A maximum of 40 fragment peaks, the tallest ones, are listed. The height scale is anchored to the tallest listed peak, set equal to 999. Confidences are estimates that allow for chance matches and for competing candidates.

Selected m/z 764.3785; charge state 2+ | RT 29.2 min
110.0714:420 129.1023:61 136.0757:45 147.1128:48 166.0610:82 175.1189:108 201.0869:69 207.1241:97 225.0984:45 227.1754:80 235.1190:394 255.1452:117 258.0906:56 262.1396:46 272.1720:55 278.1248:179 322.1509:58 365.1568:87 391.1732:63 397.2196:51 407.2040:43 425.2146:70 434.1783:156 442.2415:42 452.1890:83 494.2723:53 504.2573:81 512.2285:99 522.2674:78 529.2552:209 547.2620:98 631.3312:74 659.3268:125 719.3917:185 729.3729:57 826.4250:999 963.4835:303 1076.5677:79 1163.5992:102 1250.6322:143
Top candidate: [Carbamyl]-PHSSLHPSIPC[Carbamidomethyl]PR
Confidence in the match: 99%
Molecular formula: C65H102N22O19S; Calculated monoisotopic mass: 1526.7412 Da; Error: +0.8 ppm; Matched intensity: 77%; Bonds covered: 9 of 12; Protein's organism: Homo sapiens; Precursor neutral mass: 1526.742 Da
Peak assignments: H immonium at 110.0714 | y1 at 175.1189 | internal HP-CO at 207.1241 | internal HS at 225.0984 | internal HP at 235.1190 | y2-NH3 at 255.1452 | internal PC[Carbamidomethyl] at 258.0906 | y2 at 272.1720 | b2 at 278.1248 | internal HPS at 322.1509 | b3 at 365.1568 | internal HSSL at 425.2146 | b4-H2O at 434.1783 | b4 at 452.1890 | y4-NH3 at 512.2285 | y4 at 529.2552 | b5-H2O at 547.2620 | y6 at 729.3729 | y7 at 826.4250 | y8 at 963.4835 | y9 at 1076.5677 | y10 at 1163.5992 | y11 at 1250.6322

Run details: Material from Homo sapiens was analysed. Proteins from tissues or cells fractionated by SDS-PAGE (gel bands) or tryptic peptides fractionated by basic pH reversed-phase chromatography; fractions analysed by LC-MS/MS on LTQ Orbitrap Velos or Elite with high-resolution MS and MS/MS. Conditions of this sample: clinical group: histologically normal; time: adult; material: monocytes; extract: SDS-PAGE gel protein fractionation; method: gel fractionation, LTQ Orbitrap Velos; fraction: 19. Peptides were produced with trypsin as the protease. Method used for fragmentation: HCD.